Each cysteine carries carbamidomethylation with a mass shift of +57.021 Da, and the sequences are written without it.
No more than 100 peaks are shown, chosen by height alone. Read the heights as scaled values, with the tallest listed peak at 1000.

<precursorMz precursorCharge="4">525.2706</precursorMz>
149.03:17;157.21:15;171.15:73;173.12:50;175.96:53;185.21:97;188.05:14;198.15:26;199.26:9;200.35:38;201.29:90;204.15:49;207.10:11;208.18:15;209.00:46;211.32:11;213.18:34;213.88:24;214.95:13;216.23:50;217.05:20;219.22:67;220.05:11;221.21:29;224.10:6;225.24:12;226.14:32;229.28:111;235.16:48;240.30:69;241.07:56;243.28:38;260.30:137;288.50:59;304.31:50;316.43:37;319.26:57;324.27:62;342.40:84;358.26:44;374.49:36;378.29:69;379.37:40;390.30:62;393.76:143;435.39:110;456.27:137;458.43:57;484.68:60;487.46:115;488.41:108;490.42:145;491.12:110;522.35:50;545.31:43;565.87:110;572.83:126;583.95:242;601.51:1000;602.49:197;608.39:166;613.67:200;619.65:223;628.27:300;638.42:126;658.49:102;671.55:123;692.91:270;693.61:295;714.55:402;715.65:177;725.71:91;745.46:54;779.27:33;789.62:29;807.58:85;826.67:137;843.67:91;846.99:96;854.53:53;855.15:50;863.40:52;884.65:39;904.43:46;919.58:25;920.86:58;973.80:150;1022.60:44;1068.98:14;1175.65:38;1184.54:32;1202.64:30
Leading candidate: EASHKQIM(+15.99)ENAEINNIIK (prob. 98%)
Error: +0.4 ppm
Explained intensity: 41%
Bonds covered: 8 of 17
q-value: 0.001
Precursor neutral mass: 2097.053 Da
Ions assigned:
- y2+, 260.30
- y4+, 487.46
- y5+, 601.51
- y6+, 714.55
- y7+, 843.67
- b2+, 201.29
- b10+, 1184.54
- b11++, 628.27
- b12++, 692.91
- b15++, 863.40
- y2-NH3+, 243.28
- b10-H2O++, 583.95
- b11-H2O++, 619.65
- a2+, 173.12
- y5+ iso1, 602.49
- y6+ iso1, 715.65

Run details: Source organism: Gallus gallus. The protease here was trypsin. Run on LTQ Orbitrap Velos. The fragment scans are low resolution (about ±0.5 m/z).